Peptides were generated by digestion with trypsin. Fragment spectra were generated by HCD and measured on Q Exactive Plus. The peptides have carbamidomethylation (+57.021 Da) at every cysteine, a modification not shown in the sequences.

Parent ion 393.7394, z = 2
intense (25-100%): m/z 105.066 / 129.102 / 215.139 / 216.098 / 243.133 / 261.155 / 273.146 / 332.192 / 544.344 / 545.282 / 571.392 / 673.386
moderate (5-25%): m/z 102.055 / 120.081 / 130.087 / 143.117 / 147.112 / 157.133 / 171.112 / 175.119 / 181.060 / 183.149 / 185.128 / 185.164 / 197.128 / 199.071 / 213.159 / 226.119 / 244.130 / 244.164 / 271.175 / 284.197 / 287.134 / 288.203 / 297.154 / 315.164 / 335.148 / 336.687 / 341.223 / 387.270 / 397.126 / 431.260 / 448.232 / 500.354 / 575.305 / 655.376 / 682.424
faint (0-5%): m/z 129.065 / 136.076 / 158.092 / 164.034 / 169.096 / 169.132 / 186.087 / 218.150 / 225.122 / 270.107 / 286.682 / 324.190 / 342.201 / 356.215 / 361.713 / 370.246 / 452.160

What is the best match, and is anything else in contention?
IELVANK
Estimated probability: 99%

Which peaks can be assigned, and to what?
{"imm(E)": 102.055, "y1-H2O": 129.102, "y1-NH3": 130.087, "y1": 147.112, "a2": 215.139, "b2-H2O": 225.122, "b2": 243.133, "y2-NH3": 244.130, "y2": 261.155, "internal-LVA": 284.197, "y3-NH3": 315.164, "internal-ELV-H2O": 324.190, "y3": 332.192, "internal-ELV": 342.201, "b3": 356.215, "y4": 431.260, "y5": 544.344, "y6-H2O": 655.376, "y6": 673.386}